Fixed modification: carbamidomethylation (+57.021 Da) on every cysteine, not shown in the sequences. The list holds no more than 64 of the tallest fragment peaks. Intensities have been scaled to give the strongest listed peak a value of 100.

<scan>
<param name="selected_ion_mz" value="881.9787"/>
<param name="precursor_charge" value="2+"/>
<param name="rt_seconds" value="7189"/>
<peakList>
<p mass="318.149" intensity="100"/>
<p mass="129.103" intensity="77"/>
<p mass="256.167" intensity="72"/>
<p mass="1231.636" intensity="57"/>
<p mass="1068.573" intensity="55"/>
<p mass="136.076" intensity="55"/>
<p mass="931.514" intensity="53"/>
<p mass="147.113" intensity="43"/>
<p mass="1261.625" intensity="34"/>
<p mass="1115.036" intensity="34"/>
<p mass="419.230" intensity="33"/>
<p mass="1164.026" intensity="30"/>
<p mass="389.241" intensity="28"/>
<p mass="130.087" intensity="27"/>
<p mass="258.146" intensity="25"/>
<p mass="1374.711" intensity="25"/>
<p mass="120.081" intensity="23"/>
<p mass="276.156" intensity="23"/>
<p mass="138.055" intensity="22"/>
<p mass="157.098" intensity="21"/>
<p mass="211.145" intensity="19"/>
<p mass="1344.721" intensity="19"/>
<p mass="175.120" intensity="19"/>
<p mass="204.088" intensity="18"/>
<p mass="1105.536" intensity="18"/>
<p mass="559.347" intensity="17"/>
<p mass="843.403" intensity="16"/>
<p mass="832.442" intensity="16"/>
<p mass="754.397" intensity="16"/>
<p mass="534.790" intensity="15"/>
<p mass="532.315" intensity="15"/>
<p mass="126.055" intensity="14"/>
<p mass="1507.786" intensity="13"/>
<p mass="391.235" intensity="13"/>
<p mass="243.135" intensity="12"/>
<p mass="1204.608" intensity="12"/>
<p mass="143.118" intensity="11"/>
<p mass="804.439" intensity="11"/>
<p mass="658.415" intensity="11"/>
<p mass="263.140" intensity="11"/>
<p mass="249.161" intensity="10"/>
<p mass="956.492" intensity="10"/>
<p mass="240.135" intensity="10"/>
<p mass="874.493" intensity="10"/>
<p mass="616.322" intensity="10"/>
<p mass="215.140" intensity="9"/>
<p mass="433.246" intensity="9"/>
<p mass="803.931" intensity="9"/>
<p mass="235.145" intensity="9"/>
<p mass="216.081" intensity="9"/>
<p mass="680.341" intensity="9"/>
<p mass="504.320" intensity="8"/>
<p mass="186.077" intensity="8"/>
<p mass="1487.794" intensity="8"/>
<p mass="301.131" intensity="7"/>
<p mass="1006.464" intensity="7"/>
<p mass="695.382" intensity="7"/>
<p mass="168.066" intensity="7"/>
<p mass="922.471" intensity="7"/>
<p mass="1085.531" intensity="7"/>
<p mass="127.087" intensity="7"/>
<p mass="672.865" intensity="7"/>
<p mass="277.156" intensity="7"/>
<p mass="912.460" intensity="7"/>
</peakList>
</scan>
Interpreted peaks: 129.103 = a2+, 130.087 = y1-NH3+, 136.076 = imm. Y, 147.113 = y1+, 157.098 = b2+, 215.140 = int. LE-CO, 235.145 = int. VY-CO, 243.135 = int. LE, 249.161 = int. YI-CO, 256.167 = b3+, 258.146 = y2-H2O+, 263.140 = int. VY, 276.156 = y2+, 277.156 = int. YI, 301.131 = int. YH, 389.241 = y3+, 391.235 = a4+, 419.230 = b4+, 504.320 = a5+, 532.315 = b5+, 534.790 = y10++, 559.347 = y5+, 616.322 = y11++, 658.415 = y6+, 672.865 = y12++, 695.382 = b6+, 754.397 = y13++, 803.931 = y14++, 804.439 = a7+, 832.442 = b7+, 874.493 = y8+, 931.514 = y9+, 1068.573 = y10+, 1105.536 = b10+, 1204.608 = b11+, 1231.636 = y11+, 1261.625 = b12+, 1344.721 = y12+, 1374.711 = b13+, 1487.794 = b14+, 1507.786 = y13+
Suggested sequence: GVVYIYHGSEVGILEK [99%]
PTMs: none | Cleavages seen: 13 of 15 | Precursor neutral mass: 1761.943 Da

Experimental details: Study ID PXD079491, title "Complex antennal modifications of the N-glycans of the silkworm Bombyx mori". The material is from Bombyx mori. Recorded for this sample: extract: HILIC glycopeptide enrichment, trypsin in-solution digest. Digestion was done with trypsin. Fragmentation: HCD; instrument: Q Exactive HF.